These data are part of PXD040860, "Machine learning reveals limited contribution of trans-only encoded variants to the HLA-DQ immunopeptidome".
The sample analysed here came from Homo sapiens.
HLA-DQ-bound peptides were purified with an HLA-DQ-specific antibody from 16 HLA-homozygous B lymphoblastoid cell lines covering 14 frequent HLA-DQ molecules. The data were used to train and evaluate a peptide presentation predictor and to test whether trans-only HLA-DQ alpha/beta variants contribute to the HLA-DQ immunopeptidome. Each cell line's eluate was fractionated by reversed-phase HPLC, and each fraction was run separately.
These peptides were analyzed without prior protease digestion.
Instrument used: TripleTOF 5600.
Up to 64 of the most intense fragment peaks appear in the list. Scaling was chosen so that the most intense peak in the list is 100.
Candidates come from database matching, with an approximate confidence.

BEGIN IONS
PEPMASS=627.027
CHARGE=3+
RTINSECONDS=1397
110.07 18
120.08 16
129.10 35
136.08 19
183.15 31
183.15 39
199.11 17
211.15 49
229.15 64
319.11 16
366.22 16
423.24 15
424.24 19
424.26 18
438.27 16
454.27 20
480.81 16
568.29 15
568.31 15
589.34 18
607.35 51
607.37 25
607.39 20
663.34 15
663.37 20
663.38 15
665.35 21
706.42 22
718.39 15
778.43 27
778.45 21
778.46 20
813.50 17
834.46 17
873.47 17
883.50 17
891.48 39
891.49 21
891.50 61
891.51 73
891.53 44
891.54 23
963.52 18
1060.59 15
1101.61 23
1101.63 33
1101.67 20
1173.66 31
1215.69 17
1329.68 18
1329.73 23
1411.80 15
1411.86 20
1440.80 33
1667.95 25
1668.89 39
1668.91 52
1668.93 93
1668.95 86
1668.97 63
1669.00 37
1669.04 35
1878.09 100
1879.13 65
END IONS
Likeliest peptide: LPPEKVNPLGGAVALGHPL
Conf.: 99%
Chemical formula: C87H143N23O23; Monoisotopic mass: 1878.0727 Da; Share of listed intensity explained: 30%; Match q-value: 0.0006; Protein match: 3-ketoacyl-CoA thiolase, peroxisomal (ACAA1, P09110); Location: 361-379; Protein's organism: Homo sapiens; Observed mass: 1878.059 Da; Residues the ladder does not order: P3-V6, P8-L9, G10-A12, A14-L15, G16-H17, P18-L19
Assigned peaks:
229.15: y2
423.24: y4
607.35: y6
706.42: y7
891.51: y10
1101.63: y12
1215.69: y13
1668.95: y17
883.50: y18²⁺
589.34: y18³⁺
211.15: b2
778.45: b7
1173.66: b12
663.38: b14-H2O²⁺
183.15: a2
568.31: int. PEKVN
110.07: immonium H